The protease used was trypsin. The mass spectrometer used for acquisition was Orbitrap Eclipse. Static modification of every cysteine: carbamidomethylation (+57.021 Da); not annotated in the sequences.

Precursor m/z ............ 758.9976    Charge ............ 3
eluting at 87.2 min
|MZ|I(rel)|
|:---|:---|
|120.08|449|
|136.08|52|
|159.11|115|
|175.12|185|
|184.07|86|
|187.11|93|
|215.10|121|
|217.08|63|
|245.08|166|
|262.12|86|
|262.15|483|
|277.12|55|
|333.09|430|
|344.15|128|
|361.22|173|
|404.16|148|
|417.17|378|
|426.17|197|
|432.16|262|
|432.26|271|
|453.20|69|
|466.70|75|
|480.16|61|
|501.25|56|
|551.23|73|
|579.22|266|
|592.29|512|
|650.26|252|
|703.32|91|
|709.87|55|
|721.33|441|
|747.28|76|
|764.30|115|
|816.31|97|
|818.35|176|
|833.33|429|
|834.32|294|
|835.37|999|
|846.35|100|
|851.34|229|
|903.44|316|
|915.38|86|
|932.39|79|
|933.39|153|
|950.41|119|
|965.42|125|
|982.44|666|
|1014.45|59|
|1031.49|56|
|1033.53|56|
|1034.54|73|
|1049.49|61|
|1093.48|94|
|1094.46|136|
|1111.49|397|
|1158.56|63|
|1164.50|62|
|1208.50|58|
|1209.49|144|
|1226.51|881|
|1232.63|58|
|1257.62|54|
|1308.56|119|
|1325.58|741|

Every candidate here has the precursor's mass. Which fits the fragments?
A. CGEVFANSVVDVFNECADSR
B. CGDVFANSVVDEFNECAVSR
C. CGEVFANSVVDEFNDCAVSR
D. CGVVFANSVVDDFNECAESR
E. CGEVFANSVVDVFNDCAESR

Answer B: CGDVFANSVVDEFNECAVSR. How many b and y ions does each candidate match? 4 for A, 19 for B, 5 for C, 3 for D and 4 for E.

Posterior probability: 99%
What each peak is:
120.08  imm. F
159.11  internal SV-CO
175.12  y1
187.11  internal SV
215.10  internal DV
217.08  internal DE-CO
245.08  internal DE
262.12  internal FN
262.15  y2
277.12  internal EF
333.09  b3
344.15  internal VDE
361.22  y3
404.16  a4
432.16  b4
432.26  y4
551.23  a5
579.22  b5
592.29  y5
650.26  b6
703.32  y6-H2O
721.33  y6
747.28  b7-NH3
764.30  b7
818.35  y7-NH3
833.33  b8-H2O
834.32  b8-NH3
835.37  y7
851.34  b8
932.39  b9-H2O
950.41  b9
965.42  y8-NH3
982.44  y8
1093.48  y9-H2O
1094.46  y9-NH3
1111.49  y9
1164.50  b11
1208.50  y10-H2O
1209.49  y10-NH3
1226.51  y10
1308.56  y11-NH3
1325.58  y11